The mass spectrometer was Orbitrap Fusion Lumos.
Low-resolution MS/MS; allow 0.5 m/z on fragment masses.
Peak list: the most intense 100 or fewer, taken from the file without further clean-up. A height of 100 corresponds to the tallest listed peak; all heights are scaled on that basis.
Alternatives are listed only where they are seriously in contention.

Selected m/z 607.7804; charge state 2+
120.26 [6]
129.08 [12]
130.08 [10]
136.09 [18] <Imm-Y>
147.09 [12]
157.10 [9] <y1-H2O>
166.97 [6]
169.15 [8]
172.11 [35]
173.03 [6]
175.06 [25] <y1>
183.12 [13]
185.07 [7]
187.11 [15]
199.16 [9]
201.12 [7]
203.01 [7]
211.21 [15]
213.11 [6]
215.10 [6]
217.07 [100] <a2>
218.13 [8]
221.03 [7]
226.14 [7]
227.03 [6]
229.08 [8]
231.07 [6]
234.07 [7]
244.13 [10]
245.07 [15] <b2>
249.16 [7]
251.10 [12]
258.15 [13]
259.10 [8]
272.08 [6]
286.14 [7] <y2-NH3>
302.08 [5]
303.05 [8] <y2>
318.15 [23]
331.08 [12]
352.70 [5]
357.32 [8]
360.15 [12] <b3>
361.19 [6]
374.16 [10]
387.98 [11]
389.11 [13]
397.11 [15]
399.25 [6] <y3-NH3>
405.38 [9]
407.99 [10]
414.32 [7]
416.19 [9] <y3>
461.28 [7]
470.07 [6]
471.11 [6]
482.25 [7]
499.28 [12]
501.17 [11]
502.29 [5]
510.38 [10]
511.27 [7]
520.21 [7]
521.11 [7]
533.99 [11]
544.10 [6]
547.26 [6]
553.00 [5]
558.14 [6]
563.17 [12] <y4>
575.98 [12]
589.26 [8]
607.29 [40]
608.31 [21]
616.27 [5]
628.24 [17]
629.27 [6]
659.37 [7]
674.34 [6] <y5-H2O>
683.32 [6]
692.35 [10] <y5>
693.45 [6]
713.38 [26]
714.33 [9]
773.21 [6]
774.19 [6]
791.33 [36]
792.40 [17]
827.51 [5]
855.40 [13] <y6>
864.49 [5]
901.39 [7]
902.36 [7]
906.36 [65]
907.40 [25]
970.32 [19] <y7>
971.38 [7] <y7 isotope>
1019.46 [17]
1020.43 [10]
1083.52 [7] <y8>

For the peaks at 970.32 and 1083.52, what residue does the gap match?
Taking the difference yields 113.20, in agreement with leucine or isoleucine (L/I), residue mass 113.08.

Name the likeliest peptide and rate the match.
{"MLDYEM(+15.99)LQR": "99%"}

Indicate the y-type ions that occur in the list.
y1, y2, y3, y4, y5, y6, y7 and y8.

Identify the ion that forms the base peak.
It is a2 at m/z 217.07: the first 2 residues (ML), charge 1+, minus CO.

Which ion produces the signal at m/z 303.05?
The annotation at m/z 303.05 is y2, which stands for the last 2 residues (QR), charge 1+.

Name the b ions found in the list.
b2 and b3.